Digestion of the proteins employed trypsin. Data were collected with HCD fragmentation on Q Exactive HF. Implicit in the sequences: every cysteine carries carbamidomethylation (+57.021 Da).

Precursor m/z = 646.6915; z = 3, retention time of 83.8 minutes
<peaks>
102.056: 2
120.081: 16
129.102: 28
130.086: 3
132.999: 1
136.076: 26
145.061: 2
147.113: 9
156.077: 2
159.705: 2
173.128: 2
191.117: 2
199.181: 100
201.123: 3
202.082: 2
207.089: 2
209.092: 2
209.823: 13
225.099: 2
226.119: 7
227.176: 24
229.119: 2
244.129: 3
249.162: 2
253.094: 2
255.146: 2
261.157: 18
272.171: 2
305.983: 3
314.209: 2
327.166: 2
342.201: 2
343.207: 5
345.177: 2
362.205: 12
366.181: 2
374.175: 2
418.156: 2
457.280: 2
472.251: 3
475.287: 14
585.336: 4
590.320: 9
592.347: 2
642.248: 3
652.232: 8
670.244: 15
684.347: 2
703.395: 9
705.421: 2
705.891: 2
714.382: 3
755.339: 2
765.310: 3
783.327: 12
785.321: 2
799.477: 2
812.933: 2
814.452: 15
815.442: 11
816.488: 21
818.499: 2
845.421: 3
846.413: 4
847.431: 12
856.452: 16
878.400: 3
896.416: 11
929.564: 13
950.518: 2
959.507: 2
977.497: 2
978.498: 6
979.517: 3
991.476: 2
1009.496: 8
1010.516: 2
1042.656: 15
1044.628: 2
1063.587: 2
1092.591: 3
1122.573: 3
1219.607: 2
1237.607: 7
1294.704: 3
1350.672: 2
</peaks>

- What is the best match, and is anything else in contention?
  LISGGTDN[Deamidated]HLILLDLTNK
Assignment confidence: strong, 90%
Alternative assignments: none

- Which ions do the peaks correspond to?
  199.181 a(2)+; 129.102 y(1)-H2O+; 227.176 b(2)+; 816.488 y(7)+; 261.157 y(2)+; 856.452 y(16)++; 1042.656 y(9)+; 475.287 y(4)+; 929.564 y(8)+; 362.205 y(3)+; 896.416 b(9)+; 147.113 y(1)+; 590.320 y(5)+; 703.395 y(6)+; 1009.496 b(10)+; 1122.573 b(11)+; 878.400 b(9)-H2O+; 130.086 y(1)-NH3+; 201.123 internal IS; 244.129 y(2)-NH3+; 366.181 internal N[Deamidated]HL; 812.933 y(15)++; 173.128 internal IS-CO; 991.476 b(10)-H2O+; 345.177 y(3)-NH3+; 342.201 internal LLD; 314.209 b(3)+; 457.280 y(4)-H2O+; 253.094 internal N[Deamidated]H; 229.119 internal LD; 225.099 internal N[Deamidated]H-CO; 202.082 internal SGG; 145.061 internal SG